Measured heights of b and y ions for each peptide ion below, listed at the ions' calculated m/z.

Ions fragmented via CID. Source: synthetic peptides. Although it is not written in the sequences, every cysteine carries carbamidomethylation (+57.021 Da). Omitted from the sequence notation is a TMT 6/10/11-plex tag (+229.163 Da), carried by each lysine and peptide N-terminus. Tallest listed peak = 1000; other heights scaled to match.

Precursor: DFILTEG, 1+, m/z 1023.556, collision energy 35
* 345.197 -> 200 = b(1)
* 492.266 -> 490 = b(2)
* 605.350 -> 1000 = b(3)
* 718.434 -> 950 = b(4)
* 819.481 -> 520 = b(5)
* 948.524 -> 850 = b(6)

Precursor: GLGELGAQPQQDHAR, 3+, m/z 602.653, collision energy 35
* 246.156 -> 30 = y(2)
* 377.683 -> 20 = y(6)^2
* 383.215 -> 90 = y(3)
* 400.276 -> 20 = b(2)
* 426.210 -> 660 = y(7)^2
* 457.297 -> 10 = b(3)
* 490.239 -> 20 = y(8)^2
* 498.242 -> 60 = y(4)
* 525.757 -> 40 = y(9)^2
* 554.268 -> 70 = y(10)^2
* 586.340 -> 280 = b(4)
* 610.810 -> 20 = y(11)^2
* 626.300 -> 100 = y(5)
* 699.424 -> 220 = b(5)
* 754.359 -> 40 = y(6)
* 756.445 -> 390 = b(6)
* 780.902 -> 60 = b(13)^2
* 816.421 -> 80 = b(14)^2
* 827.482 -> 270 = b(7)
* 851.412 -> 1000 = y(7)
* 955.541 -> 370 = b(8)
* 979.470 -> 40 = y(8)

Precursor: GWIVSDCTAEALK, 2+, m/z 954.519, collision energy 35
* 287.192 -> 60 = b(1)
* 376.276 -> 400 = y(1)
* 473.271 -> 620 = b(2)
* 489.360 -> 240 = y(2)
* 560.397 -> 430 = y(3)
* 586.355 -> 690 = b(3)
* 612.311 -> 30 = y(9)^2
* 661.845 -> 20 = y(10)^2
* 685.423 -> 560 = b(4)
* 689.440 -> 180 = y(4)
* 760.477 -> 200 = y(5)
* 772.456 -> 190 = b(5)
* 811.427 -> 140 = y(12)^2
* 861.524 -> 190 = y(6)
* 887.482 -> 1000 = b(6)
* 1021.555 -> 890 = y(7)
* 1047.513 -> 150 = b(7)
* 1136.582 -> 220 = y(8)
* 1148.561 -> 140 = b(8)
* 1219.598 -> 150 = b(9)
* 1223.614 -> 870 = y(9)
* 1322.682 -> 540 = y(10)
* 1348.641 -> 350 = b(10)
* 1419.678 -> 250 = b(11)
* 1435.766 -> 260 = y(11)
* 1532.762 -> 250 = b(12)
* 1621.846 -> 70 = y(12)